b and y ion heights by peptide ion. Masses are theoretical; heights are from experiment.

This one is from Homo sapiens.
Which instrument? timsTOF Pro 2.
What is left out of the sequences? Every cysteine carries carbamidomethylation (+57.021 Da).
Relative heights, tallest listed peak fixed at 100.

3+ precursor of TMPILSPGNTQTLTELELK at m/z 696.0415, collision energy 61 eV
[233.095,38.3][b2] [260.197,48.4][y2] [316.187,46.9][y5^2+] [330.148,31.2][b3] [389.239,33.6][y3] [423.253,15.6][y7^2+]
[502.324,50.8][y4] [631.366,53.9][y5] [722.388,60.9][y13^2+] [732.414,100.0][y6] [765.904,51.6][y14^2+] [797.423,45.3][b8]
[845.498,50.0][y7] [946.546,62.5][y8] [1074.604,14.8][y9] [1175.652,16.4][y10] [1289.695,7.0][y11] [1346.716,7.0][y12]
[1443.769,19.5][y13] [1643.885,25.0][y15]

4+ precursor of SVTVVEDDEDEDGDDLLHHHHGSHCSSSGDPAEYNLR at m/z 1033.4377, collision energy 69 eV
[187.108,12.0][b2] [288.155,27.0][b3] [288.203,10.9][y2] [387.224,13.5][b4] [402.246,11.1][y3] [431.725,11.3][y7^2+]
[486.292,11.7][b5] [517.749,12.2][y9^2+] [561.265,8.7][y10^2+] [565.309,17.8][y4] [604.781,15.4][y11^2+] [615.335,5.7][b6]
[648.297,8.3][y12^2+] [694.352,8.9][y5] [730.362,8.9][b7] [765.389,9.6][y6] [796.842,11.9][y14^2+] [840.358,9.8][y15^2+]
[845.389,18.7][b8] [862.442,100.0][y7] [868.868,10.2][y16^2+] [937.398,12.0][y17^2+] [974.431,8.0][b9] [977.469,4.4][y8]
[1005.927,7.0][y18^2+] [1034.490,8.0][y9] [1074.457,14.4][y19^2+] [1089.458,4.4][b10] [1121.522,10.2][y10] [1129.478,14.8][b20^2+]
[1142.986,7.6][y20^2+] [1208.554,9.8][y11] [1226.518,6.3][b22^2+] [1256.070,10.9][y22^2+] [1295.586,10.6][y12] [1313.584,7.8][y23^2+]
[1338.563,13.5][b24^2+] [1399.608,8.3][y25^2+] [1455.617,2.4][y13] [1521.643,13.1][y27^2+] [1579.156,10.0][y28^2+] [1643.677,2.6][y29^2+]
[1736.729,3.9][y16]

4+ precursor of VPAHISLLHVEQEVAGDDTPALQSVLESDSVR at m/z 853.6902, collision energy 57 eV
[268.166,47.7][b3] [274.187,51.5][y2] [282.143,64.4][y5^2+] [361.219,57.6][y3] [405.224,60.6][b4] [476.246,43.2][y4]
[484.787,83.3][b9^2+] [518.309,56.8][b5] [534.322,53.0][b10^2+] [560.286,41.7][y10^2+] [563.278,63.6][y5] [598.843,70.5][b11^2+]
[605.341,38.6][b6] [662.872,17.4][b12^2+] [692.321,70.5][y6] [718.425,9.1][b7] [727.394,51.5][b13^2+] [776.928,55.3][b14^2+]
[805.405,100.0][y7] [812.446,37.1][b15^2+] [831.509,50.0][b8] [840.957,55.3][b16^2+] [898.471,39.4][b17^2+] [904.473,40.2][y8]
[955.984,50.0][b18^2+] [968.568,34.8][b9] [991.505,50.0][y9] [1006.508,50.0][b19^2+] [1067.636,17.4][b10] [1090.553,56.8][b21^2+]
[1119.564,43.9][y10] [1147.095,40.9][b22^2+] [1232.648,41.7][y11] [1303.685,15.1][y12] [1400.738,15.9][y13] [1453.780,42.4][b13]
[1552.848,6.8][b14] [1623.885,18.2][b15]

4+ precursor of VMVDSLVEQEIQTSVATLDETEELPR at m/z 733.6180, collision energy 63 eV
[272.172,97.7][y2] [385.256,96.6][y3] [643.341,53.4][y5] [645.328,52.3][b6] [873.431,100.0][y7] [988.458,21.6][y8]
[1101.542,37.5][y9] [1130.540,25.0][b10] [1273.627,64.8][y11] [1372.695,28.4][y12]

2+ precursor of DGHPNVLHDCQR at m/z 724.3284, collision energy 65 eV
[310.115,61.6][b3] [407.167,57.1][b4] [463.208,83.9][y3] [521.210,64.3][b5] [578.235,53.6][y4] [620.279,56.2][b6]
[715.294,57.1][y5] [828.378,53.6][y6] [870.422,50.0][b8] [927.447,22.3][y7] [1041.489,38.4][y8] [1138.542,100.0][y9]